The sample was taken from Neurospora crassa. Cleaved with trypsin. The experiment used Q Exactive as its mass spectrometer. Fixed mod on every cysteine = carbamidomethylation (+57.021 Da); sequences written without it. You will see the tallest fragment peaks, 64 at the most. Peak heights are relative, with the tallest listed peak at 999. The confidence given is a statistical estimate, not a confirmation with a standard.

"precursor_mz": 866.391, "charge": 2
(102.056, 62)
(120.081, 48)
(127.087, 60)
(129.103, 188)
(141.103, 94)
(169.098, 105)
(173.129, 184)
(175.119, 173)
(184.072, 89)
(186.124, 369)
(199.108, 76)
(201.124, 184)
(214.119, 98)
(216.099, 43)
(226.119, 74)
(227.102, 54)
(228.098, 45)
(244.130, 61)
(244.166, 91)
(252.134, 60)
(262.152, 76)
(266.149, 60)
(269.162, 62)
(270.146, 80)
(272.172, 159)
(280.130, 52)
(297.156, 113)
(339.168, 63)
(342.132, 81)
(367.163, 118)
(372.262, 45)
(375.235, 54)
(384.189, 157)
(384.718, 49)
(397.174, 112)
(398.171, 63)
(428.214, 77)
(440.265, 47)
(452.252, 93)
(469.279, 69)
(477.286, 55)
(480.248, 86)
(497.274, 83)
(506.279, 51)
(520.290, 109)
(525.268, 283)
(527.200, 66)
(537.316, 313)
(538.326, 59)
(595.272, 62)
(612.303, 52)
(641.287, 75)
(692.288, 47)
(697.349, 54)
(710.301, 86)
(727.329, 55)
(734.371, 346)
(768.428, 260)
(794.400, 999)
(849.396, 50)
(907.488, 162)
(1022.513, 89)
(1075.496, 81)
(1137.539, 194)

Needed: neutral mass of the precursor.
Applying (m/z − 1.00728) × 2 yields 1730.767 Da.

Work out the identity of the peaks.
int PA-CO 141.103, int PA 169.098, a2 173.129, y1 175.119, b2 201.124, int PPA 266.149, b3-H3PO4 270.146, y2 272.172, b4-H3PO4 384.189, y4 440.265, b5-H3PO4 497.274, y5-NH3 520.290, y5 537.316, b6-H3PO4 612.303, y6 697.349, b7-H3PO4 727.329, y7 794.400, y8 907.488, y9 1022.513, y10 1137.539

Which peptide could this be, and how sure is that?
SLS[+79.9663]NIDDIPCPPAPR
Assignment confidence: 0.95

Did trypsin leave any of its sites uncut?
Missed sites: 0.

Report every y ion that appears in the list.
y1, y2, y4, y5, y6, y7, y8, y9 and y10.